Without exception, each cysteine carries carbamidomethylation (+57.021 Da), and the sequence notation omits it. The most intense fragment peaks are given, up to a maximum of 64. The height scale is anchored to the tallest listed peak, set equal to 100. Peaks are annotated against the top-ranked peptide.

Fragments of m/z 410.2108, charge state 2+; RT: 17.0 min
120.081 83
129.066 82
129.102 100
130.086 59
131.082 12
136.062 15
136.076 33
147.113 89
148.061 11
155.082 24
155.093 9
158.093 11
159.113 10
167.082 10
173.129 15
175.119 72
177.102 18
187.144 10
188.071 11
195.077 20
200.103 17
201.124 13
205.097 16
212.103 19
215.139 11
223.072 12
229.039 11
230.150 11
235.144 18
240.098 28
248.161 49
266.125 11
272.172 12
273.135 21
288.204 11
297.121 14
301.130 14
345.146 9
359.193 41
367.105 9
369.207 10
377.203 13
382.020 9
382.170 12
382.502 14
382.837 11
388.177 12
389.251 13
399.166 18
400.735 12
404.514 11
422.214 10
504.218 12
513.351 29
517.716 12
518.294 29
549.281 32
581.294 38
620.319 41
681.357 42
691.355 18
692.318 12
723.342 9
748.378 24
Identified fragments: 175.119 [y1 +R]; 288.204 [y2 +L]; 389.251 [y3 +T]; 549.281 [y4 +C]; 620.319 [y5 +A]; 691.355 [y6 +A]; 748.378 [y7 +G]; 129.066 [b2 +AG]; 200.103 [b3 +A]; 158.093 [y1-NH3]
Putative peptide: AGAACTLR
Confidence: very strong, 99%
Chemical formula: C32H58N12O11S
Calculated mass: 818.4069 Da
Backbone bonds with an ion: 7 of 7
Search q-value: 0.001
Protein match: Wee1-like protein kinase (WEE1, P30291)
Residues: 15-22
Protein's organism: Homo sapiens

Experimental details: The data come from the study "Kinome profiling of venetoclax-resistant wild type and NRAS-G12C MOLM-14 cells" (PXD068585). The sample is from Homo sapiens. Experimental condition: strain: MOLM-14; material: cells; genotype: NRAS G12C; extract: multiplexed kinase inhibitor bead enrichment. Digestion: trypsin. Note that the data were acquired on Q Exactive HF with HCD fragmentation.